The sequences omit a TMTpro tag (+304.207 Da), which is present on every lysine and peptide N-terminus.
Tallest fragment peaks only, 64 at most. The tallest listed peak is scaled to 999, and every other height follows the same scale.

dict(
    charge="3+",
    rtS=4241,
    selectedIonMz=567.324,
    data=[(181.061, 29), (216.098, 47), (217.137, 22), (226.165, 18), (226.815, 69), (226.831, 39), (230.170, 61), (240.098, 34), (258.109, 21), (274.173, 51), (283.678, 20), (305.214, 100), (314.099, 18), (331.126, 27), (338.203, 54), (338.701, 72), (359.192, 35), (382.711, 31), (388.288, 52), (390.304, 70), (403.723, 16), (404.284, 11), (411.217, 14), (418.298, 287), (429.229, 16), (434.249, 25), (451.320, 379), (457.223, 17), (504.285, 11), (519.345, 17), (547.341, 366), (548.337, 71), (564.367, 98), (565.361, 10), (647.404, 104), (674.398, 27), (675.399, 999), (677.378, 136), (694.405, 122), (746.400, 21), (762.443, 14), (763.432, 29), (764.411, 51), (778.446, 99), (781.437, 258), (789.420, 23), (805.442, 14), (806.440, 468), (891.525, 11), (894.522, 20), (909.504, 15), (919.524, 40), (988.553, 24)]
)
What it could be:
* IEQMLSQDK (confidence 99%)
PTMs: only the fixed ones | Theoretical neutral mass: 1698.9472 Da | Explained intensity: 84% | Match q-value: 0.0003 | Neutral mass: 1698.950 Da | Residues whose order the peaks leave open: none
Marked peaks: 216.098: int. SQ, 226.165: y1²⁺, 240.098: int. EQ-H2O, 258.109: int. EQ, 283.678: y2²⁺, 305.214: tag ion, 331.126: int. SQD, 338.701: y3-H2O²⁺, 382.711: y4-NH3²⁺, 390.304: a1, 418.298: b1, 451.320: y1, 519.345: a2, 547.341: b2, 548.337: y2-H2O, 647.404: a3, 675.399: b3, 677.378: y3-NH3, 694.405: y3, 763.432: y4-H2O, 764.411: y4-NH3, 778.446: a4, 781.437: y4, 789.420: b4-NH3, 806.440: b4, 891.525: a5, 894.522: y5, 919.524: b5, 988.553: b6-H2O

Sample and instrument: For digestion, trypsin was used. The instrument was Orbitrap Fusion Lumos.